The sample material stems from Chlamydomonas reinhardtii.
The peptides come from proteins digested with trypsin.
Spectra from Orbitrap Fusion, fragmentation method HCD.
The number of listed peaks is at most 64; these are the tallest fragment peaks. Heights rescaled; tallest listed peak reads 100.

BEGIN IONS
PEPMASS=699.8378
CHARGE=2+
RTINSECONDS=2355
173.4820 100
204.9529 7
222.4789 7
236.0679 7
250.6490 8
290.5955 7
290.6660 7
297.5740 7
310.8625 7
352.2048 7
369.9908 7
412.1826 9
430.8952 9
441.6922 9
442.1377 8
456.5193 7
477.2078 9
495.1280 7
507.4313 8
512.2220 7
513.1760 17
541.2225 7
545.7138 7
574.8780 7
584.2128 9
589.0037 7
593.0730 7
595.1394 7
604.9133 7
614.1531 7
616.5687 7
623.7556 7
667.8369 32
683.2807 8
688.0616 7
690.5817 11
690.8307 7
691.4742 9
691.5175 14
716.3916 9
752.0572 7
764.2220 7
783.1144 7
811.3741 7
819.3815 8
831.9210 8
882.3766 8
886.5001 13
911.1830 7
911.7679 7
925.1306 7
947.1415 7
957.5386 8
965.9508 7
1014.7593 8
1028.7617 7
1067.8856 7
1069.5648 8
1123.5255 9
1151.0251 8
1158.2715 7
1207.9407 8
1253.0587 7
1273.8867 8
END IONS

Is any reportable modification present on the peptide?
Yes, record acetylation on the N-terminus and oxidation on M1.

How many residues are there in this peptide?
The peptide has 13 residues.

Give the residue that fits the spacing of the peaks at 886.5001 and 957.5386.
That is a gap of 71.0385, so it matches alanine (A) (residue mass 71.0371).

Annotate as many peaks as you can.
716.39: y7
886.50: y9 +AV
957.54: y10 +A
442.14: b3 +(ac)-M(ox)DH
513.18: b4 +A
584.21: b5 +A
683.28: b6 +V
882.38: b8 +AQ
441.69: b8++
477.21: b9++ +A
1123.53: b11 +AV
667.84: precursor-CH4SO++
690.83: precursor-H2O++

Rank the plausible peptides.
1. (ac)-M(ox)DHAAVAQAAVEK | secure, 99%

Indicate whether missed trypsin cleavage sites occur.
There are none.

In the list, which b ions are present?
b3, b4, b5, b6, b8, b9 and b11.

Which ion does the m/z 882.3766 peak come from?
m/z 882.3766 = b8; the first 8 residues (MDHAAVAQ), charge 1+.

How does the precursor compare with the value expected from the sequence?
Theoretical m/z = 699.8377, thus error = +0.1 ppm.